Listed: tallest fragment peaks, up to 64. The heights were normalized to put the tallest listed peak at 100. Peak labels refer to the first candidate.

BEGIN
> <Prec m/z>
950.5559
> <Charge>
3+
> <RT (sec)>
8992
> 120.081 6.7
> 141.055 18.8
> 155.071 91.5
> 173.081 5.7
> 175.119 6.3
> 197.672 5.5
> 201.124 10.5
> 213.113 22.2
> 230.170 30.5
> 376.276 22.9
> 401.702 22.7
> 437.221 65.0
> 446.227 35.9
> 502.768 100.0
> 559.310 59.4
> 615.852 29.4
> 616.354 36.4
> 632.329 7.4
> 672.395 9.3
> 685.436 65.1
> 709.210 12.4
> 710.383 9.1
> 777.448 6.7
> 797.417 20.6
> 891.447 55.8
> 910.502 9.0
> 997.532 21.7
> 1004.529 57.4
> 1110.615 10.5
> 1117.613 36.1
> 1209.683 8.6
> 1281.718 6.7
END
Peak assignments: 120.081 F immonium | 175.119 y1 | 230.170 intact tag | 632.329 b4 | 710.383 y6 | 797.417 y7 | 891.447 b7 | 910.502 y8 | 997.532 y9 | 1004.529 b8 | 1110.615 y10 | 1117.613 b9 | 1209.683 y11
Top candidate: [TMT6plex]-MDGVSTAILLLLLAVISLSLTFSSR
Confidence in the match: 0.90
Lower-ranked matches: -
Monoisotopic mass: 2848.6550 Da | Precursor error: -3.2 ppm | Share of listed intensity explained: 31% | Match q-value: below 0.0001 | Source protein: Cytochrome P450 2F2 (Cyp2f2, P33267) | Protein positions: 1-25 | Precursor neutral mass: 2848.646 Da

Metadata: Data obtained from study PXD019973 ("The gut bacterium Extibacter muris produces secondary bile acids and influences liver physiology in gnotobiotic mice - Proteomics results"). The analysed material came from Mus musculus. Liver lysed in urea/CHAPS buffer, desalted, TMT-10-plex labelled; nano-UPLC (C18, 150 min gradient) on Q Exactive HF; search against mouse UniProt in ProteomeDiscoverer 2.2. Recorded for this sample: material: liver. The protein sample was treated with trypsin for digestion. Acquisition was done on Q Exactive HF.